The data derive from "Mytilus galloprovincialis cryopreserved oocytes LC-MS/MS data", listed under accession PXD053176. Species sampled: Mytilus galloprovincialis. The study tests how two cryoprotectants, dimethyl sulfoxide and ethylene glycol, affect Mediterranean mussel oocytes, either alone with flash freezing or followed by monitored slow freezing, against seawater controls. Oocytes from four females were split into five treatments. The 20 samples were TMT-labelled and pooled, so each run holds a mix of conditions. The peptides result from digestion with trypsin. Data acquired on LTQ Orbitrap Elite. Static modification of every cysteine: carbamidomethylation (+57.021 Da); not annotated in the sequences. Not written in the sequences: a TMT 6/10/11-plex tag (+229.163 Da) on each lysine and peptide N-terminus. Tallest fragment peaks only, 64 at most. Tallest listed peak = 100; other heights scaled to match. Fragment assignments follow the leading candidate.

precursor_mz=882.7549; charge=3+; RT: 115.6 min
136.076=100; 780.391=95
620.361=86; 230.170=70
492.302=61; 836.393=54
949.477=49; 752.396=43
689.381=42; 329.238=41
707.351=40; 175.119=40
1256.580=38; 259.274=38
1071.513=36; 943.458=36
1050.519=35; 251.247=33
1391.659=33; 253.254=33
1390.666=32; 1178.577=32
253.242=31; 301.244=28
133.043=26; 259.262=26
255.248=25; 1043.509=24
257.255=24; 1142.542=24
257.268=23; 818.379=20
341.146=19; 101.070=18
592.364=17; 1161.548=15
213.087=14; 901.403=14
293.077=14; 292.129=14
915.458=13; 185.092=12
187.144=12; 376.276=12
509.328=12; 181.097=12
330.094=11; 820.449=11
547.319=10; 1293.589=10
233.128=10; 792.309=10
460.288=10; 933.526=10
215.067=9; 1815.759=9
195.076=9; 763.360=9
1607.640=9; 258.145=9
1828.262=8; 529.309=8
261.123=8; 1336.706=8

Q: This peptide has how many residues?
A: Residues: 20.

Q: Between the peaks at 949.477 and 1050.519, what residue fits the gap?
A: Observed difference: 101.042. Matching residue: threonine (T). Residue mass: 101.048.

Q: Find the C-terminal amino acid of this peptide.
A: It is arginine (R).

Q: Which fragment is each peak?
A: immonium Q at 101.07 | immonium C(cam) at 133.04 | immonium Y at 136.08 | y1 at 175.12 | int. PD-CO at 185.09 | int. PD at 213.09 | intact tag at 230.17 | int. YQ at 292.13 | a1 at 301.24 | b1 at 329.24 | int. PDQ at 341.15 | y4 at 460.29 | b2 at 492.30 | y5-H2O at 529.31 | y5 at 547.32 | a3 at 592.36 | b3 at 620.36 | y6 at 707.35 | a4 at 752.40 | b4-NH3 at 763.36 | b4 at 780.39 | y7-H2O at 818.38 | y7 at 836.39 | a5 at 915.46 | b5 at 943.46 | y8 at 949.48 | y9 at 1050.52 | b6 at 1071.51 | b7 at 1142.54 | y10-NH3 at 1161.55 | y10 at 1178.58 | y12 at 1390.67 | y12 13C at 1391.66

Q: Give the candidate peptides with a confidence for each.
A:
* VYQCYQANPDQTLECSSVVR: high

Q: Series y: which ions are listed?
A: y1, y4, y5, y6, y7, y8, y9, y10 and y12.

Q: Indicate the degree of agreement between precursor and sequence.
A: Calc. m/z 882.7545, error +0.5 ppm.

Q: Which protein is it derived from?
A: Coiled-coil-helix-coiled-coil-helix domain-containing protein 3, mitochondrial (MGAL_10B029209, A0A8B6HGJ1), residues 126 to 145.